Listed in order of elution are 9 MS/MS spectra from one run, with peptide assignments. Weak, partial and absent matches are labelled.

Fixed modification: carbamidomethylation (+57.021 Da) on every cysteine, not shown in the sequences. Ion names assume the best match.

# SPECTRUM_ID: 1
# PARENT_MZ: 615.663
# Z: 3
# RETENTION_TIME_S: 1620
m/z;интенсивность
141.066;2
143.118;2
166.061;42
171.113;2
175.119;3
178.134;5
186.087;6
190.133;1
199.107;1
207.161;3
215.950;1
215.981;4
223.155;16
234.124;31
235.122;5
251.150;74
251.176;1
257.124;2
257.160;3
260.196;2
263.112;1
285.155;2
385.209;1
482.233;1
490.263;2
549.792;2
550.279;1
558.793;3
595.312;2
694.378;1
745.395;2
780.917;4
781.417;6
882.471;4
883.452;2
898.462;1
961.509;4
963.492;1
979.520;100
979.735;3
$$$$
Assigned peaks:
745.395	y14^2
780.917	y15^2 +A
186.087	b3 +GGA
285.155	b4 +V
257.160	a4
781.417	y15^2 M+1
Peptide matches:
1. GGAVAGNVAHILDSNHGKK: about even
Observed mass: 1843.967 Da

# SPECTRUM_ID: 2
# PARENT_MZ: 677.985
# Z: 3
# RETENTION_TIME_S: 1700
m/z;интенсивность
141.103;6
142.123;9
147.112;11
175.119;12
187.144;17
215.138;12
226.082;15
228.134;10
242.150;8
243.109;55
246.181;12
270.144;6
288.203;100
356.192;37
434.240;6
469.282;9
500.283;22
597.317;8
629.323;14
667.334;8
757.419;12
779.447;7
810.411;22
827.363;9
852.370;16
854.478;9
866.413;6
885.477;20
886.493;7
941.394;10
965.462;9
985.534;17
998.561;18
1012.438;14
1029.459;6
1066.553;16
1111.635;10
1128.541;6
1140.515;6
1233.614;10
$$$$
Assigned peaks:
175.119	y1 +R
434.240	y4 +AST
852.370	y8
965.462	y9 +L
810.411	b7
Peptide matches:
1. LRDPDVNPCLSESDASTR: highly likely
Formula: C81H134N26O33S; Bond coverage: 5 of 17; Observed mass: 2030.933 Da

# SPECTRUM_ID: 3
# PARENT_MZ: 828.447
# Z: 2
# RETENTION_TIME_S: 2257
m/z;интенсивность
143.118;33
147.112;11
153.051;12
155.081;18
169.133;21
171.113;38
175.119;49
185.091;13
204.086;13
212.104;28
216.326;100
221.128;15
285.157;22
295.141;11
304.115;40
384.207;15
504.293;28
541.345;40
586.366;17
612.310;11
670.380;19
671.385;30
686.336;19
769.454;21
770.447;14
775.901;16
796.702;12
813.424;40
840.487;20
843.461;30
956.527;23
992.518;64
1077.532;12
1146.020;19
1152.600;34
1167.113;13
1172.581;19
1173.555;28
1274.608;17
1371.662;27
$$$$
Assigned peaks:
175.119	y1 +R
586.366	y6
843.461	y8 +QE
1152.600	y11 +PPD
504.293	b4
813.424	b7 +PPD
612.310	b11-NH3^2
Peptide matches:
1. IAYRPPDQELGVAAR: highly likely
Formula: C73H118N22O22; Bond coverage: 4 of 14; Observed mass: 1654.879 Da

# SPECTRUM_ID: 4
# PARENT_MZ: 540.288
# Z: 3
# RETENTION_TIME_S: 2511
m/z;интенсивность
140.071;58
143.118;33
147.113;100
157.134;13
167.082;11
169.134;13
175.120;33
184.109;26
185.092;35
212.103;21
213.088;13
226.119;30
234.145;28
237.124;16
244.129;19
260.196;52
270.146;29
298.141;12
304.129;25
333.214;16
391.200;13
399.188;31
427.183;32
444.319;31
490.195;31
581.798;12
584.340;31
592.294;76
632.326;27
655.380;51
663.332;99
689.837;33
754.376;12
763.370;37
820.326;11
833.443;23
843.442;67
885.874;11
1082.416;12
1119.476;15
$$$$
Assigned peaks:
147.113	y1 +K
234.145	y2 +S
333.214	y3 +V
592.294	y6 +GSD
663.332	y7 +A
833.443	y9 +GI
584.340	b6
655.380	b7 +A
843.442	b9 +MG
298.141	b3-NH3
Peptide matches:
1. KADIGVAMGIAGSDVSK: almost certain
Formula: C68H119N19O24S; Bond coverage: 9 of 16; Observed mass: 1617.842 Da

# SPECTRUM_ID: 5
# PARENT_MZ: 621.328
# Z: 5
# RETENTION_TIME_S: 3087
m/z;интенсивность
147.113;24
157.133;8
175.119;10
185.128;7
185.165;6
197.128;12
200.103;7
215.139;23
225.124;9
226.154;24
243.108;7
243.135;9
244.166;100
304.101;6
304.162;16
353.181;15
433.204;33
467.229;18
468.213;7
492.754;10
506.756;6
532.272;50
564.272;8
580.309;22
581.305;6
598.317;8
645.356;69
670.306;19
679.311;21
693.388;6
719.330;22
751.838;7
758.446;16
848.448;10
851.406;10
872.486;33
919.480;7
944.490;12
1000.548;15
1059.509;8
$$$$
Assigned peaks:
147.113	y1 +K
848.448	y7
919.480	y8 +A
200.103	b2 +AQ
215.139	y4-NH3^2
1000.548	y9-H2O
751.838	b13-NH3^2
Peptide matches:
1. AQHFQDHESSRVPIVKPQVASWELSVK: about even
Observed mass: 3101.604 Da

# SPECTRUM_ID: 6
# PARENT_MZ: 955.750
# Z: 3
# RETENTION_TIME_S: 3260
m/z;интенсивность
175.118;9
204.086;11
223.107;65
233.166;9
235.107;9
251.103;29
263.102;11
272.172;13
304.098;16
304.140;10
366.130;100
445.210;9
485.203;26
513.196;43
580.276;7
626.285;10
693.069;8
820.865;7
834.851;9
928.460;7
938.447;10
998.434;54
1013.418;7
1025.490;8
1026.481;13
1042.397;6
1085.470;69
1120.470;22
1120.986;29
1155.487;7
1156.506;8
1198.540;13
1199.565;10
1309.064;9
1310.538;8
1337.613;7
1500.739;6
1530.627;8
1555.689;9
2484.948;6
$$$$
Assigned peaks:
175.118	y1 +R
998.434	y9
1085.470	y10 +S
1198.540	y11 +I
1555.689	y14 +GYH
1120.470	y20^2
251.103	b2 +SY
366.130	b3 +D
513.196	b4 +F
626.285	b5 +I
1310.538	b11
1530.627	b13 +GY
1155.487	b10-H2O
223.107	a2
485.203	a4
235.107	internal DF-CO
263.102	internal DF
Peptide matches:
1. SYDFISQCATHGYHISPSSSSAFCR: highly likely
Formula: C123H177N35O41S2; Bond coverage: 10 of 24; Observed mass: 2864.228 Da

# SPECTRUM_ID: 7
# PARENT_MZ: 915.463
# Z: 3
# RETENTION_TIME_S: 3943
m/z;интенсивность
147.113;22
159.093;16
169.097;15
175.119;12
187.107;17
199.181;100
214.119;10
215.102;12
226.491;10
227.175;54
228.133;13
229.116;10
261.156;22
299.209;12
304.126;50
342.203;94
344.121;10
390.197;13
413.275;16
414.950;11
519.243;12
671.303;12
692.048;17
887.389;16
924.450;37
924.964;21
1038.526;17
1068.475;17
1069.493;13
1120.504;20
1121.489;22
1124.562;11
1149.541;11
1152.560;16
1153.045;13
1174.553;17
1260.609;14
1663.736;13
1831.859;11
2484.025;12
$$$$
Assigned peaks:
147.113	y1 +K
261.156	y2 +N
390.197	y3 +E
519.243	y4 +E
1068.475	y9
1152.560	y20^2
227.175	b2 +IL
342.203	b3 +D
1149.541	y10-H2O
199.181	a2
187.107	internal DV-CO
214.119	internal VN
215.102	internal DV
228.133	internal NI
229.116	internal LD
344.121	internal NDN
Peptide matches:
1. ILDVNDNIPVVDRNVYEGSIEENK: highly likely
Formula: C118H190N32O43; Bond coverage: 8 of 23; Observed mass: 2743.367 Da

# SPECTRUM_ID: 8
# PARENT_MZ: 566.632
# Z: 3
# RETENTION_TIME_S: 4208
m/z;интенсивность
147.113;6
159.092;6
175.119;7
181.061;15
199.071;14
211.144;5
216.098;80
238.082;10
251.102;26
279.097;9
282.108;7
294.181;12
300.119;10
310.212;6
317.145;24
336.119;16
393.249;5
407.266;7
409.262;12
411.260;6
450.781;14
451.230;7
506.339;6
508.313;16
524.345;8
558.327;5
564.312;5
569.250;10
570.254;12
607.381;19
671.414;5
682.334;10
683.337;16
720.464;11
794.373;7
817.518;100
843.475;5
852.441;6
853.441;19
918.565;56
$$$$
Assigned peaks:
175.119	y1 +R
843.475	y7
570.254	b5
282.108	b3-NH3
159.092	immonium W
Peptide matches:
1. SPNRDWVPMVVELR: about even
Observed mass: 1696.874 Da
Probably co-isolated: SQTPLVTLFK (2+, m/z 567.33): y1 147.113, b2 216.098, y2 294.181, b3 317.145, y3 407.266, y4 508.313, y5 607.381, y6 720.464, y7 817.518, y8 918.565

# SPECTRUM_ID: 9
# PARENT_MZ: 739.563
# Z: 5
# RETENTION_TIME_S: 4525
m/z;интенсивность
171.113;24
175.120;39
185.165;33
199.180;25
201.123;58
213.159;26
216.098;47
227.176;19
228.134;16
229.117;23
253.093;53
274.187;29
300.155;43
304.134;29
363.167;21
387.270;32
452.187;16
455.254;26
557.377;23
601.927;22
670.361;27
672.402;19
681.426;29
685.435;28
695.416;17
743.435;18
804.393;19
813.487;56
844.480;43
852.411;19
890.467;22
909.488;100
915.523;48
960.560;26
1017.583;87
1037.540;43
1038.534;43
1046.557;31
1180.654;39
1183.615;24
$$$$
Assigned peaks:
175.120	y1 +R
387.270	y3 +VL
557.377	y5 +GL
672.402	y6 +D
743.435	y7 +A
844.480	y8 +T
915.523	y9 +A
1046.557	y10 +M
1183.615	y11 +H
452.187	b4
Peptide matches:
1. DAQHYGGWEHRDVHNIYGLYVHMATADGLVLR: highly likely
Formula: C165H241N49O47S; Bond coverage: 10 of 31; Observed mass: 3692.779 Da
Probably co-isolated: LGEYGFQNALIVR (2+, m/z 740.40): b2 171.113, y2 274.187, b3 300.155, y6 685.435, y7 813.487, y8 960.560, y9 1017.583

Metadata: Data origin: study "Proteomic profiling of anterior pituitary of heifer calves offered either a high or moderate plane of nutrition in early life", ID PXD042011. The sample under study is from Bos taurus. The sample: material: anterior pituitary; time: 21 weeks of age. Proteins were proteolysed with trypsin. Instrument used: Q Exactive HF. Fragmentation used: HCD.